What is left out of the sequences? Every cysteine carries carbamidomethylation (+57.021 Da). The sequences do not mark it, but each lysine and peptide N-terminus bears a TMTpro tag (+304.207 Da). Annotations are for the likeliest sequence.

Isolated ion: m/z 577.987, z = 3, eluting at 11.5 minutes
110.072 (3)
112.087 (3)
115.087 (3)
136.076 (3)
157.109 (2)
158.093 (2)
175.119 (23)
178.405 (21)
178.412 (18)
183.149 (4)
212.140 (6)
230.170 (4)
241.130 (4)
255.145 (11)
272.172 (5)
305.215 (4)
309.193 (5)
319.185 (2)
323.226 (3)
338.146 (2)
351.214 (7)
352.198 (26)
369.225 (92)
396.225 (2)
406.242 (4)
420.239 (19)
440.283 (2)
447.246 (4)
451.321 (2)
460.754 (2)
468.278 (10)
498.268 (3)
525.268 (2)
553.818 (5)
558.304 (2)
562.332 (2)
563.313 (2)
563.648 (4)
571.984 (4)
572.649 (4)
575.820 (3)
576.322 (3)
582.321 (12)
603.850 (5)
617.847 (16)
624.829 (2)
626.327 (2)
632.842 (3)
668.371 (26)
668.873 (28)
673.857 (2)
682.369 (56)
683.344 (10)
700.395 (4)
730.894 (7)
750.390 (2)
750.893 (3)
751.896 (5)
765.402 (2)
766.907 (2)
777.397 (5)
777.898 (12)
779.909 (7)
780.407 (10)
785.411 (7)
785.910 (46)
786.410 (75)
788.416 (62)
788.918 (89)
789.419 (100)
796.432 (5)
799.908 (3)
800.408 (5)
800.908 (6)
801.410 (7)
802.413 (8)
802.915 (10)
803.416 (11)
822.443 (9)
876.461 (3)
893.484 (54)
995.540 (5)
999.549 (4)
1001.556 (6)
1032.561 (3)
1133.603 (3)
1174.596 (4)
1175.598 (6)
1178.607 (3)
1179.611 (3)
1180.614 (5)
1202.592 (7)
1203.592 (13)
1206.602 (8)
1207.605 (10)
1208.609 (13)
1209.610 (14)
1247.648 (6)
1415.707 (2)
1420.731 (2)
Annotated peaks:
y_3	369.23
b_9^2+	682.37
y_8	893.48
y_3-NH3	352.20
y_1	175.12
b_4^2+	420.24
b_8^2+	617.85
b_2	582.32
y_2-NH3	255.15
y_6	683.34
b_1	468.28
b_4-NH3	822.44
y_3-H2O	351.21
b_10^2+	730.89
y_11-NH3	1247.65
y_7	796.43
y_2	272.17
b_7^2+	553.82
y_8^2+	447.25
precursor-H2O^3+	571.98
whole tag	305.22
y_4	498.27
y_8-NH3	876.46
Y immonium	136.08
R-NH3 immonium	112.09
y_10^2+ iso1	576.32
y_11^2+	632.84
y_10^2+	575.82
y_10-NH3	1133.60
a_1	440.28
y_1-NH3	158.09
b_9-NH3^2+	673.86
int(PLGQE)	525.27
y_1-H2O	157.11
int(PLGQ)	396.23
y_5	626.33
Proposed peptide: YNTRPLGQEPPR
P(correct): 99%
Formula: C70[13C]7H123N21[15N]2O22
Monoisotopic mass: 1730.9389 Da
Source protein: Latent-transforming growth factor beta-binding protein 4 (LTBP4, Q8N2S1)
Position in protein: 474-485
Taxon: Homo sapiens
Neutral mass: 1730.939 Da
Order not fixed by the main ion series: T3-R4

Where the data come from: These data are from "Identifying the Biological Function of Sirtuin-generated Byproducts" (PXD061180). Species sampled: Homo sapiens. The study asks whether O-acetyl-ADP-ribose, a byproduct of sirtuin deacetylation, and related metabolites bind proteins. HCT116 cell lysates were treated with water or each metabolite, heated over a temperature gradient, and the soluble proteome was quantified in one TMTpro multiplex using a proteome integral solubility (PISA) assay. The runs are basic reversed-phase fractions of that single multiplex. Sample details: strain: HCT116; material: cell lysate; extract: soluble fraction after 48-58 °C heat gradient; multiplexed treatments: water control, O-acetyl-ADP-ribose, ADP-ribose, nicotinamide, NAD, AMP (1 mM each). Enzyme used for proteolysis: trypsin. The instrument in this experiment was Orbitrap Fusion Lumos; ions were fragmented by HCD.